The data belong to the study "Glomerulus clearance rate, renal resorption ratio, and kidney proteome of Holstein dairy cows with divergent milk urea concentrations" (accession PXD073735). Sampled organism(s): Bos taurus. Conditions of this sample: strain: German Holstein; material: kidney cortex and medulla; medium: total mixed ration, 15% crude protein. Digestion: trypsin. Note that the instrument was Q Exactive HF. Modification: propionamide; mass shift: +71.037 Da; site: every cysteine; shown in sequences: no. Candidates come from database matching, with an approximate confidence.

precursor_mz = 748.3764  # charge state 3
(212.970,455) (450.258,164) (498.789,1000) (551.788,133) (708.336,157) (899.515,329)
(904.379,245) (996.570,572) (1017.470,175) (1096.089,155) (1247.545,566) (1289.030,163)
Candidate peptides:
* VW[Oxidation]SRDEDITEPPSILAAAEK (prob. 35%)
* other (prob. 65%)
Precursor neutral mass: 2242.107 Da
Peaks accounted for:
498.79	y10++
996.57	y10
1247.55	b10
899.52	y9
904.38	b7
1017.47	b8
450.26	y9++